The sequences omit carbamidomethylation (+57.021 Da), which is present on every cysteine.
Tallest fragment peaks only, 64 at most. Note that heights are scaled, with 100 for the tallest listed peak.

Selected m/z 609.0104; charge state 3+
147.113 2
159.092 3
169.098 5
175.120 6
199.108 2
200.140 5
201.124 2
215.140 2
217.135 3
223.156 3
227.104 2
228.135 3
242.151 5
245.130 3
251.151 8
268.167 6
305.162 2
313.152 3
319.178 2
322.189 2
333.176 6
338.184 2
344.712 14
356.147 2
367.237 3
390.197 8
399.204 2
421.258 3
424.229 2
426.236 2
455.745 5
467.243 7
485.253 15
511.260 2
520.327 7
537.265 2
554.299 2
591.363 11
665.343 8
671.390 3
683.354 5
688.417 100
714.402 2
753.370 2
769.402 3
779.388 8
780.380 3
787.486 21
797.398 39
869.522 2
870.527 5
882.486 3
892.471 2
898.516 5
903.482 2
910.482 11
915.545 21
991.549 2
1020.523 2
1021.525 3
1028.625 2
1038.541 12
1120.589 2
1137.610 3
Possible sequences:
1. HLSFPTNIQVPAVVFR (confidence 0.99)
Chemical formula: C86H133N23O21 | Matched intensity: 91% | Backbone bonds with an ion: 13 of 15 | Species: Zalophus californianus | Order not shown by the fragments: H1-L2, P5-T6
Fragment annotation:
PA internal: 169.098
y1: 175.120
PT internal: 199.108
NI-CO internal: 200.140
LS internal: 201.124
FP-CO internal: 217.135
a2: 223.156
NI internal: 228.135
IQ internal: 242.151
FP internal: 245.130
b2: 251.151
VPA internal: 268.167
y2-NH3: 305.162
PTN internal: 313.152
y2: 322.189
b6-H2O++: 333.176
b3: 338.184
y6++: 344.712
VPAV internal: 367.237
b7-H2O++: 390.197
b7++: 399.204
y3: 421.258
PTNI internal: 426.236
b8++: 455.745
b4-H2O: 467.243
b4: 485.253
b9-NH3++: 511.260
y4: 520.327
PTNIQ internal: 554.299
y5: 591.363
b6-H2O: 665.343
y6-NH3: 671.390
b6: 683.354
y6: 688.417
a7: 769.402
b7-H2O: 779.388
y7: 787.486
b7: 797.398
a8: 882.486
b8-H2O: 892.471
y8-NH3: 898.516
b8: 910.482
y8: 915.545
b9-H2O: 1020.523
y9: 1028.625
b9: 1038.541
b10-NH3: 1120.589
b10: 1137.610

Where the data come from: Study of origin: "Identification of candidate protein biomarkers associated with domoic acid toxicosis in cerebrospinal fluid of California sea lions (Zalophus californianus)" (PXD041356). Sampled organism(s): Zalophus californianus. Sample details: material: cerebrospinal fluid; setting: stranded animals in rehabilitation, collected post-mortem. enzyme=trypsin. Spectra from Orbitrap Fusion Lumos.